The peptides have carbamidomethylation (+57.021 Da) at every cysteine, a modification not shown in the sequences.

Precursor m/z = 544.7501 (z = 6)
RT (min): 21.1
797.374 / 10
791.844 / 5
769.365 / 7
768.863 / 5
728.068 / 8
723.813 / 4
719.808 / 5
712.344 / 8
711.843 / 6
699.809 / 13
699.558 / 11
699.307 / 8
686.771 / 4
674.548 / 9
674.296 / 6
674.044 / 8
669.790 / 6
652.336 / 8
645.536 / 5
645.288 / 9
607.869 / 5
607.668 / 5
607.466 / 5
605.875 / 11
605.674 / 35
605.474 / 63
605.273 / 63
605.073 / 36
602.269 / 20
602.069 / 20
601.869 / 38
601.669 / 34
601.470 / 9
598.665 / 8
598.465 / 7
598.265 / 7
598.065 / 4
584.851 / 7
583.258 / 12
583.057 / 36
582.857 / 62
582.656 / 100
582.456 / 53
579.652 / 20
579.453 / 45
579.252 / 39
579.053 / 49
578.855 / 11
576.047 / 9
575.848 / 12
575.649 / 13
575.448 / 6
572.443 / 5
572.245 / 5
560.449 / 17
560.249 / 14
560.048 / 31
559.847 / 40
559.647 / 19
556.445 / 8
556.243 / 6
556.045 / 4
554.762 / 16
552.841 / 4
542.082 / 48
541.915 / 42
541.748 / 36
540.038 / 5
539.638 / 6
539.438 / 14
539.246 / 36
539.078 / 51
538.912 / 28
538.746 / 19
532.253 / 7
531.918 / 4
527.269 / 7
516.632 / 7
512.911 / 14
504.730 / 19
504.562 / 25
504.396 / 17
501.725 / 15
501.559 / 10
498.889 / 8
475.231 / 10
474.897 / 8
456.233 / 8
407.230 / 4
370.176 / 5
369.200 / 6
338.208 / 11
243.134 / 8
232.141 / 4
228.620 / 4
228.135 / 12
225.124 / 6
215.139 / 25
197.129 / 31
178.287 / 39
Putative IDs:
- EILNTDSMHYHGSNAGNGGTVHSDEIASHGR: 0.90
PTMs: none | Elemental formula: C133H203N45O50S | Calculated monoisotopic mass: 3262.4446 Da | Precursor mass error: +3.8 ppm | Intensity explained: 22% | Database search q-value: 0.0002 | Protein: 1,4-alpha-glucan branching enzyme GlgB (glgB, Q8X6X6) | Protein positions: 677-707 | Organism: Escherichia coli | Precursor neutral mass: 3262.457 Da
Marked peaks: 215.139: a2, 225.124: b2-H2O, 228.620: y4^2, 232.141: y2, 243.134: b2, 338.208: b3-H2O, 369.200: y3, 370.176: y10^3, 456.233: y4, 474.897: y14^3, 475.231: y14^3 13C, 504.396: y29^6, 504.562: y29^6 13C, 504.730: y29^6 13C2, 512.911: y15^3, 527.269: y5, 531.918: y16^3, 532.253: y16^3 13C, 541.748: parent-H2O^6, 541.915: parent-NH3^6, 542.082: parent-NH3^6 13C, 554.762: y10^2, 699.809: b12^2, 711.843: y14^2, 712.344: y14^2 13C, 768.863: y15^2, 769.365: y15^2 13C, 797.374: y16^2

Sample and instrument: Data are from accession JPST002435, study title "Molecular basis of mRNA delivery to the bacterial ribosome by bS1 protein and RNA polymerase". Biological source: Escherichia coli. Recorded for this sample: fraction: peptide SEC fraction 7. Digestion was done with trypsin. Tandem mass spectra were obtained on Orbitrap Fusion Lumos by means of HCD fragmentation.